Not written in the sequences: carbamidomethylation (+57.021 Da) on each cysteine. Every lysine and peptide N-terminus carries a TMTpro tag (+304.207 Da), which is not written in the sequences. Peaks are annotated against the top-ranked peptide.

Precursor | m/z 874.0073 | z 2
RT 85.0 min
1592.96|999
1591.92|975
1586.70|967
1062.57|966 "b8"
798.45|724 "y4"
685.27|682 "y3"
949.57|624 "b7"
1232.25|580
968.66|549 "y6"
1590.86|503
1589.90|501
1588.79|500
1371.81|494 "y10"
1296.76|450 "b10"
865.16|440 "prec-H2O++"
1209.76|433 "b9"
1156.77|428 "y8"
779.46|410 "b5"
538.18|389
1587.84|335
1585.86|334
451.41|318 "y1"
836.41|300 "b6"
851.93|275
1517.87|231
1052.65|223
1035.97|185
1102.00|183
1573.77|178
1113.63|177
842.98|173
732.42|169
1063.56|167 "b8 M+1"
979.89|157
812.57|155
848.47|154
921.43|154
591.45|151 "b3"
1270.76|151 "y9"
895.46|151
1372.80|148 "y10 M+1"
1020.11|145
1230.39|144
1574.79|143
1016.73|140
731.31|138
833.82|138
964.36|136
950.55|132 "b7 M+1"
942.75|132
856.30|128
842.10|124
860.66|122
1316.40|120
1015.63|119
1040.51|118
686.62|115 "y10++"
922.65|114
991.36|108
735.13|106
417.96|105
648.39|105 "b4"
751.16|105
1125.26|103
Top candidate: ATNGMGIIFSK
Match confidence: 0.99
Other contenders: none found
Mods: only the fixed ones
Formula: C66[13C]14H133N15[15N]4O21S
Calculated mass: 1745.9995 Da
Error: +0.3 ppm
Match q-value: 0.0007
Protein match: Cytochrome P450 2C50 (Cyp2c50, Q91X77)
Position in protein: 106-116
Taxon: Mus musculus
Neutral mass: 1746.000 Da

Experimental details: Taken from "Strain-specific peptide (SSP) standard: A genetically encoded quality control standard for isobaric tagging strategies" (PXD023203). Organism of origin: Mus musculus. Peptides were produced with trypsin as the protease. Setup: Orbitrap Eclipse, CID. Low-resolution MS/MS; allow 0.5 m/z on fragment masses.